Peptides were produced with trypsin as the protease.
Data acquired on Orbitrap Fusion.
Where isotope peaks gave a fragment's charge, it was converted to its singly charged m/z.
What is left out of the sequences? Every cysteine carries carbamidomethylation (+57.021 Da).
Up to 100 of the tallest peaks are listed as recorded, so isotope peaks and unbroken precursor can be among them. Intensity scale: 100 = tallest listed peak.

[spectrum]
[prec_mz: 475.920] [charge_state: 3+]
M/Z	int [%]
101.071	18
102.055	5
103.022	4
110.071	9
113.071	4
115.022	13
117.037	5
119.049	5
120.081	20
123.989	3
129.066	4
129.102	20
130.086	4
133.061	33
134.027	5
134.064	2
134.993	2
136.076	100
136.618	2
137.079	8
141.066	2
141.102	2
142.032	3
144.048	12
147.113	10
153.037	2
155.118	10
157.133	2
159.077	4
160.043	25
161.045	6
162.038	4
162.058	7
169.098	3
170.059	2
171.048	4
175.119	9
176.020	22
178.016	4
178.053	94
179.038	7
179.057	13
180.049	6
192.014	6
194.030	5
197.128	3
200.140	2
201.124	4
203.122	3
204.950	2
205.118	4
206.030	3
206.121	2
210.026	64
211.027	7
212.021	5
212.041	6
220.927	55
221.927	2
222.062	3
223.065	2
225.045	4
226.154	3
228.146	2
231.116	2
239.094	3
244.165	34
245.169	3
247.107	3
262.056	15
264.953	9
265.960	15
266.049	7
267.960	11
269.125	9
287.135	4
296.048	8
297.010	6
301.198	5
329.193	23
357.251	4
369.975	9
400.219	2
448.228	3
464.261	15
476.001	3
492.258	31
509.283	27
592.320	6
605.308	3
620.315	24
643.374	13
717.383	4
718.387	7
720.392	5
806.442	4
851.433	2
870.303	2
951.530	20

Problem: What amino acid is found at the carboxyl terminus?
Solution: Residue: lysine (K).

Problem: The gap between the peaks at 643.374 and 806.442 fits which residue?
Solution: The observed gap, 163.068, agrees with the residue mass of tyrosine (Y), 163.063.

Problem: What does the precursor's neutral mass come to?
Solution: Computed: 1424.738 Da. Method: (m/z − 1.00728) × 3.

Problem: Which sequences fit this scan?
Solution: RATYQYGTQLPK
Estimated confidence: very high, 99%
Competing matches: n/a

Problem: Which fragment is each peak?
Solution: y(1) = 147.113; y(2) = 244.165; y(3) = 357.251; y(6) = 643.374; y(7) = 806.442; b(2) = 228.146; b(3) = 329.193; b(4) = 492.258; b(5) = 620.315; y(1)-H2O = 129.102; y(1)-NH3 = 130.086; y(2)-H2O = 226.154; a(3) = 301.198; a(4) = 464.261; a(5) = 592.320; internal GTQ-H2O = 269.125; internal GTQ = 287.135; internal GTQL = 400.219; immonium Q = 101.071; immonium Y = 136.076; immonium Y M+1 = 137.079; y(2) M+1 = 245.169

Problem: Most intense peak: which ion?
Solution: The m/z 136.076 peak is immonium Y, meaning the immonium ion of tyrosine.